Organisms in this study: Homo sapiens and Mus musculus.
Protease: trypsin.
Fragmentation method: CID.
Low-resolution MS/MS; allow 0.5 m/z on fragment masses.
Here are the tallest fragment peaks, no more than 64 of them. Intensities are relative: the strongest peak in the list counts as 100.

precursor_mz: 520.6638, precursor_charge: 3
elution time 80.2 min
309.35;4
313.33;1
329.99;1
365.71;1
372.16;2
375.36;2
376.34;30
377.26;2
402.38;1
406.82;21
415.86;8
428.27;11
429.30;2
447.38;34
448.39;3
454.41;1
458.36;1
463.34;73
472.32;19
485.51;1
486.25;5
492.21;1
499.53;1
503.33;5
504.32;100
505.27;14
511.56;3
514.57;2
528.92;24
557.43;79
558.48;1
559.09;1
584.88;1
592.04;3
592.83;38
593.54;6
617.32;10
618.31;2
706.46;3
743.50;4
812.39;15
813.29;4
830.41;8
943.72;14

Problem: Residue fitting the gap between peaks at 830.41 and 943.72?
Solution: Gap of 113.31 observed, consistent with residue mass 113.08 for leucine or isoleucine (L/I).

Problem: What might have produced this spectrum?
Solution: [+229.1629]-TAIDLSLLGAK[+229.1629] - secure, 99%

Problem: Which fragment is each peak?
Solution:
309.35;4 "y4++"
313.33;1 "unassigned"
329.99;1 "unassigned"
365.71;1 "unassigned"
372.16;2 "unassigned"
375.36;2 "unassigned"
376.34;30 "y1"
377.26;2 "y1 isotope"
402.38;1 "unassigned"
406.82;21 "b6-H2O++"
415.86;8 "b6++"
428.27;11 "unassigned"
429.30;2 "unassigned"
447.38;34 "y2"
448.39;3 "y2 isotope"
454.41;1 "unassigned"
458.36;1 "unassigned"
463.34;73 "b7-H2O++"
472.32;19 "b7++"
485.51;1 "unassigned"
486.25;5 "unassigned"
492.21;1 "unassigned"
499.53;1 "unassigned"
503.33;5 "unassigned"
504.32;100 "y3"
505.27;14 "y3 isotope"
511.56;3 "unassigned"
514.57;2 "unassigned"
528.92;24 "b8++"
557.43;79 "b9++"
558.48;1 "unassigned"
559.09;1 "unassigned"
584.88;1 "unassigned"
592.04;3 "unassigned"
592.83;38 "b10++"
593.54;6 "unassigned"
617.32;10 "y4"
618.31;2 "y4 isotope"
706.46;3 "unassigned"
743.50;4 "b5"
812.39;15 "b6-H2O"
813.29;4 "b6-H2O isotope"
830.41;8 "b6"
943.72;14 "b7"